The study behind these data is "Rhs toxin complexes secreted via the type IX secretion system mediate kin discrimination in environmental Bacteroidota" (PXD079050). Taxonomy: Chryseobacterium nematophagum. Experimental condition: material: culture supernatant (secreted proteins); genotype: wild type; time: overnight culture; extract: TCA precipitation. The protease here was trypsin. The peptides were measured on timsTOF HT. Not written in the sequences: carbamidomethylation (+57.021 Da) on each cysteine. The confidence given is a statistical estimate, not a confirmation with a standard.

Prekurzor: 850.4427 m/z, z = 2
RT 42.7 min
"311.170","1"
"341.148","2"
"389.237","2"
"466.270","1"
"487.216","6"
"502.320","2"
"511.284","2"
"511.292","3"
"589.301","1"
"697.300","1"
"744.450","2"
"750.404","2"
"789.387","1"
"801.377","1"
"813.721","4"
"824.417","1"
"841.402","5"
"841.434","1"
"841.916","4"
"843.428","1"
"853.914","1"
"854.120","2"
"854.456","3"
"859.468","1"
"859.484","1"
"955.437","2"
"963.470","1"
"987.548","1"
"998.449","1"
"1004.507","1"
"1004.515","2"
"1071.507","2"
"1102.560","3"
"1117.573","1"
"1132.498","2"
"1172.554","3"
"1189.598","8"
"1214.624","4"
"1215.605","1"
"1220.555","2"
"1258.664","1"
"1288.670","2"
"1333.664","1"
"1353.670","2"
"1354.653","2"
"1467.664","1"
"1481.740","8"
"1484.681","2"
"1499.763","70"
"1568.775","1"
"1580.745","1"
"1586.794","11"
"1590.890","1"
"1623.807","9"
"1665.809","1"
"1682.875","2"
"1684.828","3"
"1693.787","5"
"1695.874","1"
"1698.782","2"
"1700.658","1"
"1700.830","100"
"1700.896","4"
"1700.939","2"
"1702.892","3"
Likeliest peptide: ISPNVSDQDLEILEK
Assignment confidence: near certain, 99%
Modified residues: none
Theoretical neutral mass: 1698.8676 Da
Precursor error: +1.9 ppm
Explained intensity: 39%
Bonds covered: 10 of 14
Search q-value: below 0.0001
Protein match: DUF177 domain-containing protein (D1631_17795, A0A3M7TKG2)
Location: 132-146
Species: Chryseobacterium nematophagum
Neutral mass: 1698.871 Da
Peak labels: 1499.763 -> y13+, 1586.794 -> y14+, 1189.598 -> y10+, 1481.740 -> y13-H2O+, 841.402 -> b8+, 841.916 -> precursor-NH3++, 1172.554 -> y10-NH3+, 1102.560 -> y9+, 511.284 -> b5+, 502.320 -> y4+, 1288.670 -> y11+, 389.237 -> y3+, 744.450 -> y6+, 841.434 -> precursor-H2O++, 311.170 -> internal-PNV, 1568.775 -> y14-H2O+, 859.484 -> y7+, 987.548 -> y8+